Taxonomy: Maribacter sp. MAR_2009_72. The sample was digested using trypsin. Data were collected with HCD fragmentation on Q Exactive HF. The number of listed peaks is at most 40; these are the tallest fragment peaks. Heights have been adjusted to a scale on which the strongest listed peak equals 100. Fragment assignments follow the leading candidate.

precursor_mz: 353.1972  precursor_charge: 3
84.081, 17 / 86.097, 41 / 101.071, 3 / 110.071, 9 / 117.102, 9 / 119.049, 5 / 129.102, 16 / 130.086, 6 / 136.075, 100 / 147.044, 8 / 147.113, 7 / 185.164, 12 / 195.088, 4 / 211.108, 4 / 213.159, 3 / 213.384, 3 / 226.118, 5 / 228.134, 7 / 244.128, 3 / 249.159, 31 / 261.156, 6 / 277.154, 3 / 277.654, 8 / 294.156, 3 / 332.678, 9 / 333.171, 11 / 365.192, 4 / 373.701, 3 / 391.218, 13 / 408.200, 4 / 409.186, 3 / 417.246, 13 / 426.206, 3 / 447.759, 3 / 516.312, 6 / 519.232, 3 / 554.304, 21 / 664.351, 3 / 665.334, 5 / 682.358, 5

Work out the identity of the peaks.
y1 +K 147.113; y2 +N 261.156; y4 +GV 417.246; y5 +H 554.304; y5(2+) 277.654; y6 +Q 682.358; y7(2+) +V 391.218; y8(2+) +I 447.759; b2 +YI 277.154; y1-H2O 129.102; y1-NH3 130.086; y2-NH3 244.128; y6-NH3 665.334; y6-NH3(2+) 333.171; a2 249.159; internal IV-CO 185.164; internal HG 195.088; internal IV 213.159; internal VQ 228.134; internal HGV 294.156; internal VQH 365.192; internal HGVN 408.200; Imm-K-NH3 84.081; Imm-L/I 86.097; Imm-Q 101.071; Imm-H 110.071; Imm-Y 136.075

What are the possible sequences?
YIVQHGVNK
Assignment confidence: high, 99%

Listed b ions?
b2.

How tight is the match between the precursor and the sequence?
The mass error is -1.8 ppm, as the calculated m/z is 353.1978.

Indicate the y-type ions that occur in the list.
y1, y2, y4, y5, y6, y7 and y8.

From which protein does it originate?
sulfate adenylyltransferase (SAMN05192545_0298, A0ABY0U0B8, Maribacter dokdonensis), residues 355 to 363 (shared; other genes: 1).